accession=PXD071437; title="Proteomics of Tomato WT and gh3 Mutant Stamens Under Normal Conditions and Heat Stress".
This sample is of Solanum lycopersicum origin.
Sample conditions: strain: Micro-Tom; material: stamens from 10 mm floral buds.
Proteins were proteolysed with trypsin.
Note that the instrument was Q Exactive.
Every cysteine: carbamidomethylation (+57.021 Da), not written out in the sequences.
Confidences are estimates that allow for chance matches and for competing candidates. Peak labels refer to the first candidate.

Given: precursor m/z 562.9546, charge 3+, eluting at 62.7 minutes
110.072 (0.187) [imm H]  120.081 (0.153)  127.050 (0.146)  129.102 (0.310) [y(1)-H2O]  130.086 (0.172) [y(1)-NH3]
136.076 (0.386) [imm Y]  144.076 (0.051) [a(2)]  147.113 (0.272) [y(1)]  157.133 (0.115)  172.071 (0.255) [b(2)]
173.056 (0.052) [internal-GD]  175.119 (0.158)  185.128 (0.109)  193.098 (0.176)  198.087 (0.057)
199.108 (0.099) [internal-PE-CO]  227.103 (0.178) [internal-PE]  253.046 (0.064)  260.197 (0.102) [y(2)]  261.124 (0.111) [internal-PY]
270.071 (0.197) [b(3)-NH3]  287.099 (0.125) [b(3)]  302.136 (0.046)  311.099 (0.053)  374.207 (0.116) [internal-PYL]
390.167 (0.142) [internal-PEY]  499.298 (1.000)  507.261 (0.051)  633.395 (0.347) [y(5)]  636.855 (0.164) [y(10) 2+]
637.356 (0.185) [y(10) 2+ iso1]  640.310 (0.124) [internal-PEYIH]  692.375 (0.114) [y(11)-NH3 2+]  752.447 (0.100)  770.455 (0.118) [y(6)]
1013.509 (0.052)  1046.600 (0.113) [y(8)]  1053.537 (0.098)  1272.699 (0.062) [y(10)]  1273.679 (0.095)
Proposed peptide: NGDQPEYIHPYLIK
Certainty: almost certain
Could also be: none close
Mods: none
Elemental formula: C78H115N19O23
Explained intensity: 62%
Protein match: glucan endo-1,3-beta-D-glucosidase (LOC101257148, A0A3Q7FJX9)
Position in protein: 101-114
Neutral mass: 1685.842 Da
Residues the ladder does not order: N1-G2, P5-E6, Y7-I8, P10-L12